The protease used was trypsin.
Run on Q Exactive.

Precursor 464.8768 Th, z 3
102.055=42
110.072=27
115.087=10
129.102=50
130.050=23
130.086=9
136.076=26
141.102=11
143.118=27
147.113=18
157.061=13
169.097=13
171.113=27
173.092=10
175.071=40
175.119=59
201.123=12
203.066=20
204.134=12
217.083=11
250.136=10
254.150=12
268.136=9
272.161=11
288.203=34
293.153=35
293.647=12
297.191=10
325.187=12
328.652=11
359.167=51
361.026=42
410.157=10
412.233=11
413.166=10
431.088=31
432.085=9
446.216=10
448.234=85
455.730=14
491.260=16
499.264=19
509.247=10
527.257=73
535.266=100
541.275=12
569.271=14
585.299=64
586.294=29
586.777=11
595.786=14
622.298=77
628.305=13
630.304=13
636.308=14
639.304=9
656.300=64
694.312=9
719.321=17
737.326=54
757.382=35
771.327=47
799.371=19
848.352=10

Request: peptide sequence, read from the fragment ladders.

The neutral mass of the precursor (m/z 464.8768, 3+) is 1391.609 Da.

y series read C-terminus first; origin at water plus a proton (19.018):
y1 175.119: +156.101 = R
y2 288.203: +113.084 = L/I
y3 448.234: +160.031 = C(+57.02)
y4 535.266: +87.032 = S
y5 622.298: +87.032 = S
y6 737.326: +115.028 = D
Interval from the last y ion to the full peptide (MH+): 655.29 = a gap, left open

Start at 1.007 (a proton) and follow the b series from the N-terminus:
b2 203.066: +202.059 = a mass that would fit A + M, or D + S
b3 359.167: +156.101 = R
b5 527.257: +168.090 = a mass that would fit A + P
b6 656.300: +129.043 = E
b7 771.327: +115.027 = D

From these steps alone: <202.059>R<168.090>EDSSC(cam)LR. I and L are not distinguished.

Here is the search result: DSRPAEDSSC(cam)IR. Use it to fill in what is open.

DS accounts for the 202.059 gap (calc. 202.059).
PA accounts for the 168.090 gap (calc. 168.090).
Total: 1391.610 Da calculated, 1391.609 Da from the precursor.

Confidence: 99%
Fragment ions: Imm-E 102.06; int. PA-CO 141.10; int. PA 169.10; a2 175.07; y1 175.12; b2 203.07; y4 2+ 268.14; y2 288.20; b6 2+ 328.65; b3 359.17; int. SRPA 412.23; int. PAED 413.17; y3 448.23; a5 499.26; b5-H2O 509.25; b5 527.26; y4 535.27; y10-H2O 2+ 586.78; y10 2+ 595.79; y5 622.30; a6 628.31; y11 2+ 639.30; b6 656.30; y6-H2O 719.32; y6 737.33; b7 771.33; y7-H2O 848.35